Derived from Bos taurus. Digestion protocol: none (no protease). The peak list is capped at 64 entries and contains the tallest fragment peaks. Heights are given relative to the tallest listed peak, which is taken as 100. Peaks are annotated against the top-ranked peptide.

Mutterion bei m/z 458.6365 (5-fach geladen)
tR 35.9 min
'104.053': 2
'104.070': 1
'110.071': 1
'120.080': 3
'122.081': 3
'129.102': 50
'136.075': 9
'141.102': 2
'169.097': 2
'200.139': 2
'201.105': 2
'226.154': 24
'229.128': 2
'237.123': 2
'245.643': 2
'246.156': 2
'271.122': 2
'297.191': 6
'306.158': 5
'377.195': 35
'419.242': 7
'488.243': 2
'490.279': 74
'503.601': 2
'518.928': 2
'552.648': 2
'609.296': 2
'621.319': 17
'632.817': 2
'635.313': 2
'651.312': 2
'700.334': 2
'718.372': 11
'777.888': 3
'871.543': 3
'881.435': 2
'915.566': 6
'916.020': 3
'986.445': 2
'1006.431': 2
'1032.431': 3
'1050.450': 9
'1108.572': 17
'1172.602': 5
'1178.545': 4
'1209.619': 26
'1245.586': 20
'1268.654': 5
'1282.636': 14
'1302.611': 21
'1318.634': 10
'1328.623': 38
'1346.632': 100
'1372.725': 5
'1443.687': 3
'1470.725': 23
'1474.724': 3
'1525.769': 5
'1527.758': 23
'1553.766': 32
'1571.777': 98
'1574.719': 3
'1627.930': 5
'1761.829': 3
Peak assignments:
* 246.156 = y2 +RA
* 377.195 = y3 +M
* 490.279 = y4 +L
* 245.643 = y4++
* 621.319 = y5 +M
* 718.372 = y6 +P
* 226.154 = b2 +PK
* 1268.654 = b11
* 1470.725 = b13 +MA
* 1571.777 = b14 +T
* 229.128 = y2-NH3
* 1553.766 = b14-H2O
* 777.888 = b14-NH3++
* 141.102 = internal PA-CO
* 169.097 = internal PA
* 200.139 = internal AK
* 297.191 = internal KPA
* 104.053 = M immonium
ID: PKPAKPMSQM(+15.99)RMATPMLMRA - 35%; or PKPAKPM(+15.99)SQMRMATPMLMRA - 30%; or PKPAKPMSQMRM(+15.99)ATPMLMRA - 20%
Observed mass: 2288.146 Da